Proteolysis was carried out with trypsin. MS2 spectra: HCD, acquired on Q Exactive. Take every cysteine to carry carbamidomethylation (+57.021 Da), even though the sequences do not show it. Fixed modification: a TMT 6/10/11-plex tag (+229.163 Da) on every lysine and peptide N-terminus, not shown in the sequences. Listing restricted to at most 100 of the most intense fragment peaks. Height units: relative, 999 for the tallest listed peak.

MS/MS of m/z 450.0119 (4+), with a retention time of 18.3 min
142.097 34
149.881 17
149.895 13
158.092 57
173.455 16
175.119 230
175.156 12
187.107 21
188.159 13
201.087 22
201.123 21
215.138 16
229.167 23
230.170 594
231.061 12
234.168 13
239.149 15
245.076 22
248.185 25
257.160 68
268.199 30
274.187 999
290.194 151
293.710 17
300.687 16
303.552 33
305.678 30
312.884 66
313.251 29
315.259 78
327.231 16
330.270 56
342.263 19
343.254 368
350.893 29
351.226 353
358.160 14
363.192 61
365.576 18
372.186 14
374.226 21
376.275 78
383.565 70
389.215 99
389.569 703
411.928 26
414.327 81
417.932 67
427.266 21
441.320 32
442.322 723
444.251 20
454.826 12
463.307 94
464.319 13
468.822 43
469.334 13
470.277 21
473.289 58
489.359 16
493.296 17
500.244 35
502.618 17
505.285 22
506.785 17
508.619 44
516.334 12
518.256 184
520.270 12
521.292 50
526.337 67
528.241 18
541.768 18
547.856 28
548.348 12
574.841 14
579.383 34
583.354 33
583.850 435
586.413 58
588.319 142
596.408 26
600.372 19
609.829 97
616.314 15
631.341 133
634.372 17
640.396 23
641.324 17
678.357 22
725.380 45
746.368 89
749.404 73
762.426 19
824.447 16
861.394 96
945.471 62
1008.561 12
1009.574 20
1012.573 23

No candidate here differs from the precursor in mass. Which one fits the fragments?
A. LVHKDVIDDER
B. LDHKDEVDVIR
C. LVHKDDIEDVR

Option C.

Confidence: secure
Annotation: y1-17 at 158.092 | y1 at 175.119 | intact tag at 230.170 | int DD at 231.061 | int ED at 245.076 | y2-17 at 257.160 | y2 at 274.187 | b3^2 at 290.194 | b4^3 at 312.884 | a1 at 315.259 | b1 at 343.254 | b5^3 at 351.226 | int DIE at 358.160 | y3-17 at 372.186 | y3 at 389.215 | b6^3 at 389.569 | a2 at 414.327 | b7^3 at 427.266 | b2 at 442.322 | b4^2 at 468.822 | b8^3 at 470.277 | int KD at 473.289 | y4-18 at 500.244 | b9^3 at 508.619 | y4 at 518.256 | b5^2 at 526.337 | b6-18^2 at 574.841 | b3 at 579.383 | b6^2 at 583.850 | int KDD at 588.319 | y8^2 at 609.829 | y5 at 631.341 | b7^2 at 640.396 | y9^2 at 678.357 | int HKDD at 725.380 | y6 at 746.368 | b9^2 at 762.426 | y7 at 861.394